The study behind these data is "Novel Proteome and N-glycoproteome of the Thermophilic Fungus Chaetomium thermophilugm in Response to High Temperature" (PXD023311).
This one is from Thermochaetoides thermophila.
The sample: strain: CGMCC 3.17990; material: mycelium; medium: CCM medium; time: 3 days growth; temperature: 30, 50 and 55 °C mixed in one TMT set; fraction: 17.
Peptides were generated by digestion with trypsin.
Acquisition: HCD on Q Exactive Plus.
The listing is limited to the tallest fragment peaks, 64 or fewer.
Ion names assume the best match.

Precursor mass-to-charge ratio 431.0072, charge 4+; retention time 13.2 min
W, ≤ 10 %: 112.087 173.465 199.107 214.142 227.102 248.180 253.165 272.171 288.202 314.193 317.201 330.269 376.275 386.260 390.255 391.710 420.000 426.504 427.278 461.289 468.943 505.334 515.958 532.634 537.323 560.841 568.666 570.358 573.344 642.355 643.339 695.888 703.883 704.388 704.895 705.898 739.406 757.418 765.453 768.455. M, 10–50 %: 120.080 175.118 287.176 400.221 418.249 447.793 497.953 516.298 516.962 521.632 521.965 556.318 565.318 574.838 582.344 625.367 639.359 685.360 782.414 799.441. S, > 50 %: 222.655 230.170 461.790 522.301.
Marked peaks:
| m/z | ion |
|---|---|
| 175.12 | y1+ |
| 222.66 | y3++ |
| 573.34 | y4+ |
| 287.18 | y4++ |
| 799.44 | y6+ |
| 400.22 | y6++ |
| 468.94 | y9+++ |
| 317.20 | b1+ |
| 418.25 | b2+ |
| 565.32 | b3+ |
| 461.79 | b4++ |
| 574.84 | b6++ |
| 639.36 | b7++ |
| 516.30 | b9+++ |
| 314.19 | y2-NH3+ |
| 427.28 | y3-NH3+ |
| 214.14 | y3-NH3++ |
| 556.32 | y4-NH3+ |
| 685.36 | y5-NH3+ |
| 782.41 | y6-NH3+ |
| 391.71 | y6-NH3++ |
| 390.26 | a2+ |
| 537.32 | a3+ |
| 426.50 | p-H2O++++ |
| 199.11 | int(PE-CO) |
| 227.10 | int(PE) |
| 505.33 | int(FK[TMT6plex]) |
| 112.09 | immonium R-NH3 |
| 120.08 | immonium F |
| 230.17 | whole tag |
Candidate sequences:
1. [TMT6plex]-STFK[TMT6plex]PEELRR - high
Modifications: a TMT 6/10/11-plex tag on the N-terminus and a TMT 6/10/11-plex tag on K4; Elemental formula: C71[13C]8H131N19[15N]2O21; Precursor error: -2.4 ppm; Matched intensity: 63%; Backbone bonds with an ion: 7 of 9; Source protein: Importin subunit alpha (CTHT_0052900, G0SDT2); Species: Chaetomium thermophilum; Observed mass: 1720.000 Da; Stretches of unproven order: P5-E6, L8-R9